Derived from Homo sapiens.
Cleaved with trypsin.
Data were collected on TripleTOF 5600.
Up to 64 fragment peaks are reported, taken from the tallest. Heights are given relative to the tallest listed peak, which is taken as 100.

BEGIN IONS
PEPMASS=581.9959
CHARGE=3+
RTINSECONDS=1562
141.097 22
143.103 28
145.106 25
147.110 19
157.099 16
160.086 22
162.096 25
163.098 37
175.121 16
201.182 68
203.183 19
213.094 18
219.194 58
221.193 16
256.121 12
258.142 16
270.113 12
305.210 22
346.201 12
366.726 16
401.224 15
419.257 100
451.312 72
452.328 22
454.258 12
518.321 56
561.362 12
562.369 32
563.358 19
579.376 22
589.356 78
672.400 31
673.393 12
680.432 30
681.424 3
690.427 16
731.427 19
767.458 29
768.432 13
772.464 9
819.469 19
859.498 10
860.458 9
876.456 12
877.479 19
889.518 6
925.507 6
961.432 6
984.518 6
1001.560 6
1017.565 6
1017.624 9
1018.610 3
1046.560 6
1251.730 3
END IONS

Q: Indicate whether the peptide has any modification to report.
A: Yes, the peptide bears an iTRAQ 8-plex tag on the N-terminus and an iTRAQ 8-plex tag on K11.

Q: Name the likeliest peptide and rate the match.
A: (itraq8)-NVATEGTSTQK(itraq8) (confidence 99%)

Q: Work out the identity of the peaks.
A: 305.210 [whole tag] | 419.257 [b1] | 451.312 [y1] | 454.258 [y6-H2O^2] | 518.321 [b2] | 561.362 [a3] | 579.376 [y2] | 589.356 [b3] | 672.400 [b4-H2O] | 673.393 [b4-NH3] | 680.432 [y3] | 767.458 [y4] | 876.456 [b6] | 1046.560 [b8-H2O]